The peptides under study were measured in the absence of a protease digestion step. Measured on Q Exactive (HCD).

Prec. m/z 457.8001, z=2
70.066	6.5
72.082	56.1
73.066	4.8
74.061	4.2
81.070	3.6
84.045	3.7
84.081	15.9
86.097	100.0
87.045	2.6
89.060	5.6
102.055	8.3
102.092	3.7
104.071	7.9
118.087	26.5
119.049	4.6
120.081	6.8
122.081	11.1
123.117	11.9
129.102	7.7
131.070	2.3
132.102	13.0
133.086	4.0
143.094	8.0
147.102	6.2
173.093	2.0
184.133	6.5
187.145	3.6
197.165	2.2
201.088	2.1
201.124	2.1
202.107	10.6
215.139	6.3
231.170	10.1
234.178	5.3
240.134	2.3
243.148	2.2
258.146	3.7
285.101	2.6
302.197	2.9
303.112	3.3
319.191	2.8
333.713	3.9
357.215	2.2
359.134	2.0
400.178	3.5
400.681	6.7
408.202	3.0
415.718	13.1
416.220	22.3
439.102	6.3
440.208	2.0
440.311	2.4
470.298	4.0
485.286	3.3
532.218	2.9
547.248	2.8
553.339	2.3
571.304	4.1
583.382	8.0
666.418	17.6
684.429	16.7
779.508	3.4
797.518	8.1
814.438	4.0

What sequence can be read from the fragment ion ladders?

Precursor (2+) at m/z 457.8001: neutral mass 913.586 Da.

b ions: N-terminus first, starting mass one proton (1.007):
b2 258.146: +257.139 = a gap consistent with E + K, or R + T
b3 357.215: +99.069 = V
b4 470.298: +113.083 = L/I
b5 583.382: +113.084 = L/I
b6 684.429: +101.047 = T
b7 797.518: +113.089 = L/I
From the end of the b ladder to the whole peptide (MH+, less water): 99.06 = V

These singly charged ions give only part of the sequence: <gap 257.139>VLLTLV. I and L are not distinguished.

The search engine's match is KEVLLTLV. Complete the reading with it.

KE accounts for the 257.139 gap (calc. 257.138).
Total: 913.585 Da calculated, 913.586 Da from the precursor.

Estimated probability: 99%
Identified fragments:
72.082,V immonium
74.061,T immonium
84.045,E-H2O immonium
84.081,K-NH3 immonium
86.097,L/I immonium
102.055,E immonium
118.087,y1
187.145,internal LT-CO
215.139,internal LT
231.170,y2
240.134,b2-H2O
258.146,b2
333.713,b6-H2O^2+
357.215,b3
470.298,b4
583.382,b5
666.418,b6-H2O
684.429,b6
779.508,b7-H2O
797.518,b7